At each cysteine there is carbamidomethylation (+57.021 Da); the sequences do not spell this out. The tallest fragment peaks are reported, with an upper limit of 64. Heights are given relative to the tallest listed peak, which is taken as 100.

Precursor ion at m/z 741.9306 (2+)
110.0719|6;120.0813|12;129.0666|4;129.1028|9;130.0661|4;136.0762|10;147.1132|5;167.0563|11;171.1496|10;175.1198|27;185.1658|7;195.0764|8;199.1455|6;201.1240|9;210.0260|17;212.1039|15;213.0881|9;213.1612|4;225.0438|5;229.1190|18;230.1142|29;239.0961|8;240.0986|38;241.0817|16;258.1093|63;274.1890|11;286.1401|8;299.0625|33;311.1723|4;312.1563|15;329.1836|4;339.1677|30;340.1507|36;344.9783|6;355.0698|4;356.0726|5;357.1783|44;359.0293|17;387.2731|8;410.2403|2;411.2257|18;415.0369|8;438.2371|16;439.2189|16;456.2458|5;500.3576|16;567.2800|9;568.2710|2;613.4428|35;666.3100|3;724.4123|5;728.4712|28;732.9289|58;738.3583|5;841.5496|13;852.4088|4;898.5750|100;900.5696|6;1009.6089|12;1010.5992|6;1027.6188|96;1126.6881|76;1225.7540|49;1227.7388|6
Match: QEVVEGLDILIVR - 99%
Chemical formula: C66H115N17O21; Calculated mass: 1481.8453 Da; Precursor mass error: +0.9 ppm; Explained intensity: 78%; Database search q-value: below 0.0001
Fragment matches: y1 (175.1198) | y2 (274.1890) | y3 (387.2731) | y4 (500.3576) | y5 (613.4428) | y6 (728.4712) | y7 (841.5496) | y8 (898.5750) | y9 (1027.6188) | y10 (1126.6881) | y11 (1225.7540) | b2 (258.1093) | b3 (357.1783) | b4 (456.2458) | y9-H2O (1009.6089) | y9-NH3 (1010.5992) | b2-H2O (240.0986) | b2-NH3 (241.0817) | b3-H2O (339.1677) | b3-NH3 (340.1507) | b4-H2O (438.2371) | b4-NH3 (439.2189) | b5-H2O (567.2800) | b8-H2O (852.4088) | a2 (230.1142) | a3 (329.1836) | prec-H2O^2 (732.9289) | int. VV-CO (171.1496) | int. IV-CO (185.1658) | int. VV (199.1455) | int. EV-CO (201.1240) | int. IV (213.1612) | int. EV (229.1190) | int. VEG (286.1401)

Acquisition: Digestion protease: trypsin. Spectrometer: Q Exactive.